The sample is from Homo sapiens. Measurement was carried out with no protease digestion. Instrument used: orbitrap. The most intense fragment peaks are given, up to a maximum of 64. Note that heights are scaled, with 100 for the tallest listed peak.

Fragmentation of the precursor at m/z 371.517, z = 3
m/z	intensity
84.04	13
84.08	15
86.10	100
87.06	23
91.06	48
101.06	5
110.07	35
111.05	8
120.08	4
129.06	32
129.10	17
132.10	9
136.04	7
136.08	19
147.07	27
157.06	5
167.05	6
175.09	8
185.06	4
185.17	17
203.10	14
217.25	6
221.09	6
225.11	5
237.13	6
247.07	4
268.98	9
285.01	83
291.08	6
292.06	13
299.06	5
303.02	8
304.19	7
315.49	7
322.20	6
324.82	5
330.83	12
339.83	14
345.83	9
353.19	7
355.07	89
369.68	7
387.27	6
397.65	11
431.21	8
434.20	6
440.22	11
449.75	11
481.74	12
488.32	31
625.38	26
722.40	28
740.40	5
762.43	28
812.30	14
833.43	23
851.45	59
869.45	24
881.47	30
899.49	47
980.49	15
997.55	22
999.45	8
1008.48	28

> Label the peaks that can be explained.
84.04 [E-H2O immonium], 86.10 [L/I immonium], 87.06 [a1], 110.07 [H immonium], 132.10 [y1], 304.19 [y5-H2O^2], 387.27 [y3], 488.32 [y4], 625.38 [y5], 722.40 [y6-H2O], 740.40 [y6], 869.45 [y7], 980.49 [y8-H2O]

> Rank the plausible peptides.
NEEDHTRVI
Estimated confidence: 99%